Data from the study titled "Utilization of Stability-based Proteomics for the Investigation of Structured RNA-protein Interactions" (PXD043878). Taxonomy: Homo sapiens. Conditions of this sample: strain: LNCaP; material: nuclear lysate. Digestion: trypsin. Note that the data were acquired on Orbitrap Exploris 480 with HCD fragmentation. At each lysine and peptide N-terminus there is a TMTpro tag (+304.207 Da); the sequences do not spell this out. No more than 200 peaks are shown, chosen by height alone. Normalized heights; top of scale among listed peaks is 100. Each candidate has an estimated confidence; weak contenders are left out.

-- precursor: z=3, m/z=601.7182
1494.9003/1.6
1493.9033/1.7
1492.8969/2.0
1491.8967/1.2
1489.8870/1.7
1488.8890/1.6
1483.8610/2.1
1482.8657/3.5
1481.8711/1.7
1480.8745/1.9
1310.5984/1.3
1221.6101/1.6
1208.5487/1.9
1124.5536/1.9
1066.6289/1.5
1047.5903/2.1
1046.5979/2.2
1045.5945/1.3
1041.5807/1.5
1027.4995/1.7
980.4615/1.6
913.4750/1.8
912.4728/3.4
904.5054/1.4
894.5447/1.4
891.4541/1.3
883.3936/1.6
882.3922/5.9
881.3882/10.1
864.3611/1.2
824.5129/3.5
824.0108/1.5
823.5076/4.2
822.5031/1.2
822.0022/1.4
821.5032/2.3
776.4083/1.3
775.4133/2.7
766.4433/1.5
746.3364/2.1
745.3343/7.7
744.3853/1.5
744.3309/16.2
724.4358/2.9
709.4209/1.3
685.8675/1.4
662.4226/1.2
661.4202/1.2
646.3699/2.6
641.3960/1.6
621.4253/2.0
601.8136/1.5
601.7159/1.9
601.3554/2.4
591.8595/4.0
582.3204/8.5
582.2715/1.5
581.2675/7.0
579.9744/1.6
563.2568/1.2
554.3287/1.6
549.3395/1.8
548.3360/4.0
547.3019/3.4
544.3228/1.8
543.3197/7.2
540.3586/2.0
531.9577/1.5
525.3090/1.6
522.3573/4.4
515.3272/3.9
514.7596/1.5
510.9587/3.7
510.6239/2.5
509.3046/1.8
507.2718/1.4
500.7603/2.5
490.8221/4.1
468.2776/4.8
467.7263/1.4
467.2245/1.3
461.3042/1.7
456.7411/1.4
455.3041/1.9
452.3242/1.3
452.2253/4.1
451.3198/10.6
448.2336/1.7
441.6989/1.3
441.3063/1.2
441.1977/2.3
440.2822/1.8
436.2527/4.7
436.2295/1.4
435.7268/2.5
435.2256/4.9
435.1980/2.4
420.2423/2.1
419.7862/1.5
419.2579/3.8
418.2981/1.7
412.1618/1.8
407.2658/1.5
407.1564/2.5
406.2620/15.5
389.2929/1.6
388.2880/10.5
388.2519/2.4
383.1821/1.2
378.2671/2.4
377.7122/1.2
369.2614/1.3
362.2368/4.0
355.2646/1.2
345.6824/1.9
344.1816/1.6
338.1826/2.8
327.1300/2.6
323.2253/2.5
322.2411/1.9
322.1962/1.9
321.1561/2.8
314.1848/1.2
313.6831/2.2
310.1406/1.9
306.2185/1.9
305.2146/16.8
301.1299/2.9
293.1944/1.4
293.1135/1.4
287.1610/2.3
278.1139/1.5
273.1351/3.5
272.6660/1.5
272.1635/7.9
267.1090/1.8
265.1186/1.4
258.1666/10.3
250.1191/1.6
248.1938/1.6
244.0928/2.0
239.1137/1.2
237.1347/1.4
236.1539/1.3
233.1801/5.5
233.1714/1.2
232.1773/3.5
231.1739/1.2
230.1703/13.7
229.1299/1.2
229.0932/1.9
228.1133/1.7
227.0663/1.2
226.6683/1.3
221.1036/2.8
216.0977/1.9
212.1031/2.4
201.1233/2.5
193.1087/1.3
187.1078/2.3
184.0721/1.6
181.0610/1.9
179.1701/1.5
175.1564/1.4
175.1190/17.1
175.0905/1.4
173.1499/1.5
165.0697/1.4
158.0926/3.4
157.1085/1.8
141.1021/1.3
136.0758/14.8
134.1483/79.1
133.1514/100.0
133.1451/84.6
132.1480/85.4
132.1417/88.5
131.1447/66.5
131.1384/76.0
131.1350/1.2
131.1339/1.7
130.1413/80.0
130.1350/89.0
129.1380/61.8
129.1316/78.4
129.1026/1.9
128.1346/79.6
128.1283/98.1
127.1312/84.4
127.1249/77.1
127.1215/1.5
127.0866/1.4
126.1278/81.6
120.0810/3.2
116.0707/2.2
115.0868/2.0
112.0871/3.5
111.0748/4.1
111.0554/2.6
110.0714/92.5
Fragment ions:
- y1 +K, 451.32
- y2 +A, 522.36
- y3 +V, 621.43
- y4 +C, 724.44
- y5 +V, 823.51
- y6 +A, 894.54
- y8 +TA, 1066.63
- b1(2+) +K, 369.26
- b2(2+) +T, 419.79
- b3(2+) +A, 455.30
- b4(2+) +A, 490.82
- b5(2+) +V, 540.36
- b6(2+) +C, 591.86
- b7(2+) +V, 641.40
- p(3+), 601.72
- cleaved tag, 305.21
- tag reporter, 126.13
- tag reporter, 127.12
- tag reporter, 127.12
- tag reporter, 127.13
- tag reporter, 128.13
- tag reporter, 128.13
- tag reporter, 129.13
- tag reporter, 129.14
- tag reporter, 130.14
- tag reporter, 130.14
- tag reporter, 131.13
- tag reporter, 131.14
- tag reporter, 131.14
- tag reporter, 131.14
- tag reporter, 132.14
- tag reporter, 132.15
- tag reporter, 133.15
- tag reporter, 133.15
- tag reporter, 134.15
- cleaved tag+i, 306.22
- y1+i, 452.32
- y5+i, 824.51
Assignment: KTAAVCVAK - 90%
Elemental formula: C62[13C]21H146N14[15N]6O20S
Theoretical neutral mass: 1802.1270 Da
Precursor mass error: +3.2 ppm
Matched intensity: 72%
Bond coverage: 8 of 8
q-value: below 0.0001
Neutral mass: 1802.133 Da
Order not fixed by the main ion series: none